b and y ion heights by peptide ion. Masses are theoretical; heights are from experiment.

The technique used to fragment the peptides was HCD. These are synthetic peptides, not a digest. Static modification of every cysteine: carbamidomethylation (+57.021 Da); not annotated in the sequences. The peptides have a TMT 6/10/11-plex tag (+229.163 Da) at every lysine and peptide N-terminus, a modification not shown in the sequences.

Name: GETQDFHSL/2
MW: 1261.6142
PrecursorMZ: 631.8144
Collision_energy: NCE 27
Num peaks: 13
110.071 28 immonium H
219.134 3 y2
356.193 22 y3
416.234 3 b2
503.261 22 y4
517.282 1 b3
522.751 100 b7²⁺
566.267 79 b8²⁺
618.288 2 y5
645.341 3 b4
760.367 54 b5
907.436 47 b6
1044.495 3 b7

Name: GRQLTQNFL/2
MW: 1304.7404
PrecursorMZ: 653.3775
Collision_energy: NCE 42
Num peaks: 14
132.102 21 y1
279.170 36 y2
287.192 8 b1
342.721 13 b4²⁺
393.245 25 b5²⁺
457.274 74 b6²⁺
510.285 2 y8²⁺
514.296 100 b7²⁺
571.351 8 b3
587.830 8 b8²⁺
684.435 7 b4
785.483 15 b5
913.542 11 b6
1027.585 18 b7

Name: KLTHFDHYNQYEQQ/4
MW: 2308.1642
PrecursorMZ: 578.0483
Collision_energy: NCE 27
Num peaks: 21
147.076 38 y1
275.135 4 y2
350.760 1 b2²⁺
401.284 2 b3²⁺
446.596 5 b7³⁺
469.813 3 b4²⁺
500.950 2 b8³⁺
538.965 23 b9³⁺
543.347 2 b5²⁺
574.922 1 y13³⁺
581.651 100 b10³⁺
600.861 9 b6²⁺
636.005 42 b11³⁺
669.390 10 b7²⁺
679.019 76 b12³⁺
721.706 24 b13³⁺
750.922 5 b8²⁺
807.943 9 b9²⁺
871.973 6 b10²⁺
953.504 2 b11²⁺
1018.026 3 b12²⁺

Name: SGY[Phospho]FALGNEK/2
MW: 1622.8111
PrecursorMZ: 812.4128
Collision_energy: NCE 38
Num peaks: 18
317.202 48 b1
374.224 31 b2
376.276 90 y1
505.318 33 y2
617.253 39 b3
619.361 27 y3
676.383 100 y4
764.322 37 b4
789.467 44 y5
835.359 56 b5
860.504 33 y6
948.443 31 b6
1005.464 10 b7
1007.572 21 y7
1119.507 14 b8
1248.550 16 b9
1250.602 3 y8
1307.623 11 y9

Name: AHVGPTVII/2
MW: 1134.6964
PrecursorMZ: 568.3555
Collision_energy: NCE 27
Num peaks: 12
245.186 9 y2
346.208 1 b5²⁺
396.732 20 b6²⁺
438.266 6 b2
446.266 100 b7²⁺
502.808 94 b8²⁺
537.335 8 b3
542.355 1 y5
594.356 6 b4
599.376 2 y6
792.457 2 b6
891.525 8 b7

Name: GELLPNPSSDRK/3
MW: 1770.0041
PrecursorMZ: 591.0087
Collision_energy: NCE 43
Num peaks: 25
266.692 26 y2²⁺
287.192 11 b1
324.206 2 y3²⁺
367.722 3 y4²⁺
376.276 28 y1
416.234 83 b2
459.764 14 y6²⁺
516.785 3 y7²⁺
529.318 100 b3
532.377 13 y2
565.312 29 y8²⁺
621.854 5 y9²⁺
642.402 74 b4
647.404 2 y3
678.396 2 y10²⁺
698.375 3 b11²⁺
734.436 2 y4
739.455 1 b5
742.917 2 y11²⁺
821.468 2 y5
853.498 13 b6
918.521 12 y6
1032.564 3 y7
1129.616 26 y8
1242.700 3 y9

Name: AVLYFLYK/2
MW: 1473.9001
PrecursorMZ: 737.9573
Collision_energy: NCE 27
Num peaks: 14
301.207 55 b1
376.276 100 y1
400.276 92 b2
513.360 86 b3
539.339 64 y2
652.423 50 y3
676.423 72 b4
799.492 68 y4
823.492 43 b5
936.576 49 b6
962.555 73 y5
1075.639 64 y6
1099.639 29 b7
1174.707 41 y7